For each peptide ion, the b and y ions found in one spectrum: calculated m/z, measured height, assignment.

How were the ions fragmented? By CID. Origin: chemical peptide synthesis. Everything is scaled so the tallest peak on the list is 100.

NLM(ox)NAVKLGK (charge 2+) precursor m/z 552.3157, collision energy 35
204.134	12	y2
228.134	10	b2
272.694	1	y5++
308.213	1	y6++
317.218	17	y3
365.235	1	y7++
375.170	7	b3
394.210	1	b7++
438.752	24	y8++
445.313	21	y4
450.752	1	b8++
479.263	1	b9++
489.213	3	b4
495.294	25	y9++
544.382	100	y5
560.250	7	b5
615.419	12	y6
659.318	13	b6
729.462	26	y7
787.413	2	b7
876.497	34	y8
900.497	19	b8
957.519	7	b9
989.581	1	y9

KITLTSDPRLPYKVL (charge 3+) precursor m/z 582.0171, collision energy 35
231.170	1	y2
242.186	1	b2
310.194	1	y5++
343.234	1	b3
359.265	1	y3
428.742	1	b8++
456.318	1	b4
493.313	100	y8++
522.329	1	y4
557.366	1	b5
563.335	1	b10++
619.381	1	y5
644.398	1	b6
644.867	1	y11++
693.393	1	b12++
732.465	1	y6
751.932	2	y13++
757.440	3	b13++
759.425	36	b7
806.975	1	b14++
808.475	3	y14++
888.567	1	y7
985.619	1	y8
1187.678	1	y10
1288.726	1	y11
1385.779	1	b12

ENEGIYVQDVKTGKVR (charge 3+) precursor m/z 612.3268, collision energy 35
175.119	1	y1
230.156	1	y4++
244.093	1	b2
274.187	1	y2
280.679	1	y5++
344.727	1	y6++
373.135	1	b3
394.261	3	y7++
402.282	1	y3
430.157	1	b4
451.775	2	y8++
459.304	1	y4
515.804	8	y9++
543.241	1	b5
560.352	1	y5
565.338	12	y10++
638.314	2	b11++
646.870	100	y11++
688.446	3	y6
703.412	3	y12++
706.304	1	b6
731.922	19	y13++
787.515	2	y7
796.444	8	y14++
805.373	1	b7
830.931	1	b15++
853.465	1	y15++
902.542	1	y8
933.431	1	b8
1030.600	1	y9
1048.458	1	b9
1129.669	1	y10
1275.622	1	b11

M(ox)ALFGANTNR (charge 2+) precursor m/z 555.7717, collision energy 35
175.119	1	y1
219.080	17	b2
288.148	1	y5++
289.162	2	y2
316.659	1	y6++
332.164	46	b3
390.193	5	y7++
390.210	5	y3
446.735	3	y8++
479.232	21	b4
482.254	1	y9++
504.252	12	y4
536.254	4	b5
575.290	8	y5
607.291	6	b6
632.311	62	y6
721.334	2	b7
779.379	100	y7
822.381	2	b8
892.464	21	y8
936.424	1	b9
963.501	1	y9